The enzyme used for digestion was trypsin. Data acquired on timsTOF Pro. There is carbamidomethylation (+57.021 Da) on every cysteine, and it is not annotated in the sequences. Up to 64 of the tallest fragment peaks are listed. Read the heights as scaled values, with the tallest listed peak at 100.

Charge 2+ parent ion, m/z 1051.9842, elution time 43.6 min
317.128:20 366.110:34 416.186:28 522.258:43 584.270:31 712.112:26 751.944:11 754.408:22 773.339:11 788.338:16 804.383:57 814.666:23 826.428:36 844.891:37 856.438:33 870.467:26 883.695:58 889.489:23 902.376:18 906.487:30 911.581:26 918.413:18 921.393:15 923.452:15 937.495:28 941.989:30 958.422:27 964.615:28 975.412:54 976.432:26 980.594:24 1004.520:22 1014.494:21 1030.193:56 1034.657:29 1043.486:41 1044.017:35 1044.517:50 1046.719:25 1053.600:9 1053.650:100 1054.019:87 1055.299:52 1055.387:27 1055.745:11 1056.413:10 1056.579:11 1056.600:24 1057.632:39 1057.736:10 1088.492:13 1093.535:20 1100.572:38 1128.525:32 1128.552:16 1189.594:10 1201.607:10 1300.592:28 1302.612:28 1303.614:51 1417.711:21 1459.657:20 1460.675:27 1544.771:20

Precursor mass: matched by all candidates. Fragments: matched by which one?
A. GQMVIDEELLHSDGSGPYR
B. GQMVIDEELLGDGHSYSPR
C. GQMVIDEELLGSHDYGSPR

Selected: B, GQMVIDEELLGDGHSYSPR. b and y ions with a match: 8 for A, 11 for B and 9 for C.

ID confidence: 99%
Identified fragments: 317.128 b3 | 416.186 b4 | 522.258 y4 | 773.339 b7 | 902.376 b8 | 918.413 y8 | 975.412 y9 | 1043.486 prec-NH3^2+ | 1088.492 y10 | 1128.552 b10 | 1201.607 y11 | 1300.592 b12 | 1459.657 y13